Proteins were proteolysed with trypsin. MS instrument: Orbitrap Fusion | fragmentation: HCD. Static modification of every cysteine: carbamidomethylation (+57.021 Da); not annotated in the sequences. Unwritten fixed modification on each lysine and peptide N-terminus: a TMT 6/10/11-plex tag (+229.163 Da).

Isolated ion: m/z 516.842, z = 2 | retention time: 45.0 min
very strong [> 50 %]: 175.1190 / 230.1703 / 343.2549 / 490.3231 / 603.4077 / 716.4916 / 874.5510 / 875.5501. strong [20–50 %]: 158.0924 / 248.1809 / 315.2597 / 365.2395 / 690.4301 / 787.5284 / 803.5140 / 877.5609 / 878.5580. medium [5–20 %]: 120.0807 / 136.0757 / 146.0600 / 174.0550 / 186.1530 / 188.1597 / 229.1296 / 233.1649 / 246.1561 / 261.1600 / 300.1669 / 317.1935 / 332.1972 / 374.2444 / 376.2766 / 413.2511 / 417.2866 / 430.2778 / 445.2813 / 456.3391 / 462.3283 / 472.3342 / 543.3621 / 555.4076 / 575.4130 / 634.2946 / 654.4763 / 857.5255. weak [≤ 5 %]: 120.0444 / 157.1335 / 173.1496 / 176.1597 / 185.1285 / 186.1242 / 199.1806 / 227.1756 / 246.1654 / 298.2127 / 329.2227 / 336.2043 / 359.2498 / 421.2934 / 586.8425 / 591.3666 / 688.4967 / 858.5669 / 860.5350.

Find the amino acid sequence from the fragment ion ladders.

The neutral mass calculated from the precursor m/z 516.842 and charge 2+ is 1031.669 Da.

y series read C-terminus first; origin at water plus a proton (19.018):
y1 175.1190: +156.1012 = R
y2 246.1561: +71.0371 = A
y3 317.1935: +71.0374 = A
y4 430.2778: +113.0843 = L/I
y5 543.3621: +113.0843 = L/I
y6 690.4301: +147.0680 = F
From the final y ion to the whole peptide (MH+): 342.25 = L/I with the terminal +229.16

b fragments, read from the N-terminus, starting with one proton (1.007):
b1 343.2549: +342.2476 = L/I with the terminal +229.16
b2 490.3231: +147.0682 = F
b3 603.4077: +113.0846 = L/I
b4 716.4916: +113.0839 = L/I
b5 787.5284: +71.0368 = A
b6 858.5669: +71.0385 = A
The whole peptide (MH+ - H2O) lies 156.10 above the last b ion, matching R

For the matched peptide, LFILAAR, the calculated mass is 1031.669 Da. Telling L from I takes more than these masses.

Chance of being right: 99%
Fragment assignments: {"tag ion": 230.1703, "b3": 603.4077, "b2": 490.3231, "y1": 175.1190, "b4": 716.4916, "b1": 343.2549, "y6": 690.4301, "b5": 787.5284, "a1": 315.2597, "y1-NH3": 158.0924, "internal-FI-CO": 233.1649, "F immonium": 120.0807, "y2-NH3": 229.1296, "a3": 575.4130, "internal-FI": 261.1600, "y5": 543.3621, "internal-FIL": 374.2444, "y3-NH3": 300.1669, "a2": 462.3283, "y4": 430.2778, "y4-NH3": 413.2511, "y3": 317.1935, "internal-FILA": 445.2813, "y2": 246.1561, "internal-LA": 185.1285, "a4": 688.4967, "internal-LA-CO": 157.1335, "b6": 858.5669, "internal-ILA": 298.2127, "internal-IL-CO": 199.1806, "internal-IL": 227.1756}